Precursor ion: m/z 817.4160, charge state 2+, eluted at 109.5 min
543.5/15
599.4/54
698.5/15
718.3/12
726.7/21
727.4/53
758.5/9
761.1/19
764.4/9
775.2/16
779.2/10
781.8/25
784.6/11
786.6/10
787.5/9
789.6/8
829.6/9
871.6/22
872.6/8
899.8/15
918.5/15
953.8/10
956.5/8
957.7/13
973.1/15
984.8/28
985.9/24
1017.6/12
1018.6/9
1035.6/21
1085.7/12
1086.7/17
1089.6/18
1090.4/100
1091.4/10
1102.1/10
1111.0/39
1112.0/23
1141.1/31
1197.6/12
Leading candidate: EFTGLEQMVPDVIR
Estimated confidence: 0.90
Modifications: none
Precursor mass error: -0.4 ppm
Backbone bonds with an ion: 5 of 13
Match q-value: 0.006
From protein: Cochlin (COCH, O42163)
Residues the ladder does not order: E1-L5, P10-R14
Matched peaks: {"599.4": "y5", "1035.6": "b9", "1086.7": "y9", "918.5": "b8-18", "698.5": "y6", "957.7": "y8", "1017.6": "b9-18", "1018.6": "b9-18 isotope", "829.6": "y7"}

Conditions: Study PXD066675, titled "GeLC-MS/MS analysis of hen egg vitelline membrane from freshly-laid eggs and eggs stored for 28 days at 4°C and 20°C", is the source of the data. Derived from Gallus gallus. Sample details: strain: Lohmann Tradition laying hens; material: egg vitelline membrane; time: 28 days storage; treatment: storage at 4 °C. Digestion was done with trypsin. Measured on LTQ Orbitrap Velos. Expect fragment mass errors of up to 0.5 m/z.